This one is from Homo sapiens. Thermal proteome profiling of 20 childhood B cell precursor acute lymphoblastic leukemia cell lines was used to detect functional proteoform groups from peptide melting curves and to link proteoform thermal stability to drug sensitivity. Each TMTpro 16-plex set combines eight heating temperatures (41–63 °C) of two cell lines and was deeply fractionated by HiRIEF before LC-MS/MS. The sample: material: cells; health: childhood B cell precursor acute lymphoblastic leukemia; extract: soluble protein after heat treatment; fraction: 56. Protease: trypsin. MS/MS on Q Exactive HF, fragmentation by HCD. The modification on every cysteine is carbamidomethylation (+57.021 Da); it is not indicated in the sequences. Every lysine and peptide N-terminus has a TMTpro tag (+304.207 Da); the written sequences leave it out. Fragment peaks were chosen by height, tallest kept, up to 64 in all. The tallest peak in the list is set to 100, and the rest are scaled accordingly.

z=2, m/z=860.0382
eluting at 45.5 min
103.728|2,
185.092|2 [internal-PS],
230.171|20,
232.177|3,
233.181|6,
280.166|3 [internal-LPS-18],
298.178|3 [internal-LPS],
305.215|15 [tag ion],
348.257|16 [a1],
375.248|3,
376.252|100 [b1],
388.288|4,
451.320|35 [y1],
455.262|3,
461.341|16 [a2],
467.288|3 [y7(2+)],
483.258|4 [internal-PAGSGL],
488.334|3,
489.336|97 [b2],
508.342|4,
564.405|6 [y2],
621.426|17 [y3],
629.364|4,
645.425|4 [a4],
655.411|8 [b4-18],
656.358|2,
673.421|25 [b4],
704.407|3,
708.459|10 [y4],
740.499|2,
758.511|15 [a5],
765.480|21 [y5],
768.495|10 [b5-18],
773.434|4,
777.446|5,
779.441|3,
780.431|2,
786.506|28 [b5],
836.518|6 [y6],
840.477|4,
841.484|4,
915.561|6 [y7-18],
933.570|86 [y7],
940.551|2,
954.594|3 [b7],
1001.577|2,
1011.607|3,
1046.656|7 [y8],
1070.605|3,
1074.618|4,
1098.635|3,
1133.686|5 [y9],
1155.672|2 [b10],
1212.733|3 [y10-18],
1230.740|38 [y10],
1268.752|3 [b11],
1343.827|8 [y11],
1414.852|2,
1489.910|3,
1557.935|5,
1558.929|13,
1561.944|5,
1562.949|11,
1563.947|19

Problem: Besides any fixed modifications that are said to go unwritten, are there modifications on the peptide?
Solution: No reportable modification.

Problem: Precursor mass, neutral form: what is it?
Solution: Applying (m/z − 1.00728) × 2 yields 1718.062 Da.

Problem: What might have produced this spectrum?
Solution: ALPSLPAGSGLK (prob. 0.99)

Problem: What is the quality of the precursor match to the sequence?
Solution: Taking 860.0367 as the calculated m/z, the error equals +1.8 ppm.